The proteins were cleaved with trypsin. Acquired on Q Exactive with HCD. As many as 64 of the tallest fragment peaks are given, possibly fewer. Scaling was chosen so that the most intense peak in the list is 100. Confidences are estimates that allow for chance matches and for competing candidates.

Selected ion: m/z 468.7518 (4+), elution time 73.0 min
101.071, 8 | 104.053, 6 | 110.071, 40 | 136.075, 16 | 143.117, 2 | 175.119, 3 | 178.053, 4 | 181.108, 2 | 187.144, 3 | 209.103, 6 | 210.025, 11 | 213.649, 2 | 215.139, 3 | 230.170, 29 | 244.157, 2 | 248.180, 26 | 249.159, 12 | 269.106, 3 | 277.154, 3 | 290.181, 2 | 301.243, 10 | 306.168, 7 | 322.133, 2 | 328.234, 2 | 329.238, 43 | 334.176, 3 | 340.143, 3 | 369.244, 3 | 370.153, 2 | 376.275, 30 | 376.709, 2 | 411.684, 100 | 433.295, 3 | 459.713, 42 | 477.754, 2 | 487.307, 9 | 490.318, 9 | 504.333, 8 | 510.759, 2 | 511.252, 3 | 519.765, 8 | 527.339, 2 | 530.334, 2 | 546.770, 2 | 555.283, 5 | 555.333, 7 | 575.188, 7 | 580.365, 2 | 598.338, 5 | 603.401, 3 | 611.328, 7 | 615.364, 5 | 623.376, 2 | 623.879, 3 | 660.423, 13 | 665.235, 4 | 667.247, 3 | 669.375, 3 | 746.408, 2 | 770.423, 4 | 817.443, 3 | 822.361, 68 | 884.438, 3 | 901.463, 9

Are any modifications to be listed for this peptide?
Yes. Modification entry: a TMT 6/10/11-plex tag on the N-terminus and a TMT 6/10/11-plex tag on K12.

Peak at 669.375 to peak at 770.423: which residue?
The gap equals 101.048 and corresponds to threonine (T), which has a residue mass of 101.048.

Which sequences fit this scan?
(+229.16)-VPENTMHAMQQK(+229.16)
Est. probability: 99%
Lower-ranked matches: none in contention

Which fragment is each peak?
376.275 (y1) | 504.333 (y2) | 329.238 (b1) | 555.333 (b3) | 669.375 (b4) | 770.423 (b5) | 901.463 (b6) | 519.765 (b7 2+) | 555.283 (b8 2+) | 487.307 (y2-NH3) | 244.157 (y2-NH3 2+) | 615.364 (y3-NH3) | 746.408 (y4-NH3) | 817.443 (y5-NH3) | 477.754 (y6-NH3 2+) | 884.438 (b6-NH3) | 510.759 (b7-H2O 2+) | 511.252 (b7-NH3 2+) | 546.770 (b8-NH3 2+) | 301.243 (a1) | 527.339 (a3) | 340.143 (internal MHA) | 370.153 (internal TMH) | 101.071 (immonium Q) | 104.053 (immonium M) | 110.071 (immonium H) | 230.170 (intact tag)

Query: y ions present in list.
y1 and y2.

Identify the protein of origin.
Alpha-actinin-1 (Actn1, Q7TPR4), residues 301 to 312.

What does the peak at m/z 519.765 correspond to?
The ion at m/z 519.765 is b7 2+, corresponding to the first 7 residues (VPENTMH), charge 2+.